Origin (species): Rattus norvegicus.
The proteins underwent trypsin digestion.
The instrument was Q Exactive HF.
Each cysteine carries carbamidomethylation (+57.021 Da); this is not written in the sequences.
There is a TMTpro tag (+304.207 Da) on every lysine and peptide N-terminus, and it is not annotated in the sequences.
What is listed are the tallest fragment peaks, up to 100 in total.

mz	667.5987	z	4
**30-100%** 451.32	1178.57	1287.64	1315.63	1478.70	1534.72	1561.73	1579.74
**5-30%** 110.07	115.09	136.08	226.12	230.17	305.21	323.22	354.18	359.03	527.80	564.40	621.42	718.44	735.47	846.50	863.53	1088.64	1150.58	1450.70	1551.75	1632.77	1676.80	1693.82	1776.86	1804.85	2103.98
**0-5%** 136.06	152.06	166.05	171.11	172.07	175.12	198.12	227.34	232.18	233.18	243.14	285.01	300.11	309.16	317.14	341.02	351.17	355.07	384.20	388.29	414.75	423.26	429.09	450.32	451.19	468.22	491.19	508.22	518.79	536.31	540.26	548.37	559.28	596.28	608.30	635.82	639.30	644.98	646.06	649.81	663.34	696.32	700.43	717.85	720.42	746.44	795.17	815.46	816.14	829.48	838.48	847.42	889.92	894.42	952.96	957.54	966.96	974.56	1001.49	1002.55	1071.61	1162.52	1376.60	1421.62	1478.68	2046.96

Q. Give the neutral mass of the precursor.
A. Evaluating 4 × (m/z − 1.00728) gives 2666.366 Da.

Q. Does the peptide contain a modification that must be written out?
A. No, there is none to report.

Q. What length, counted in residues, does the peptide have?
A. The peptide is 18 residues long.

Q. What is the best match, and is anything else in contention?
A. CRPCGSGVHYTPQQNGLK
P(correct): 0.99

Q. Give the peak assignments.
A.
* 110.07 = imm(H)
* 136.08 = imm(Y)
* 171.11 = internal GL
* 172.07 = internal NG
* 198.12 = internal PQ-CO
* 226.12 = internal PQ
* 305.21 = intact tag
* 354.18 = internal PQQ
* 451.32 = y1
* 468.22 = internal PQQN
* 536.31 = y7-NH3++
* 540.26 = b7++
* 564.40 = y2
* 621.42 = y3
* 644.98 = b14+++
* 649.81 = b9-NH3++
* 663.34 = precursor-NH3++++
* 718.44 = y4-NH3
* 735.47 = y4
* 846.50 = y5-NH3
* 863.53 = y5
* 894.42 = b13-NH3++
* 966.96 = b14++
* 974.56 = y6-NH3
* 1071.61 = y7-NH3
* 1088.64 = y7
* 1150.58 = a8
* 1178.57 = b8
* 1287.64 = a9
* 1315.63 = b9
* 1450.70 = a10
* 1478.70 = b10
* 1551.75 = a11
* 1561.73 = b11-H2O
* 1579.74 = b11
* 1676.80 = b12
* 1776.86 = a13
* 1804.85 = b13
* 2046.96 = b15
* 2103.98 = b16

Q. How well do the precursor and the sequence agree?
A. With a calculated m/z of 667.5989, the error comes to -0.4 ppm.

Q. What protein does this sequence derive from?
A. receptor protein-tyrosine kinase (Epha4, D3ZZK3), residues 377 to 394.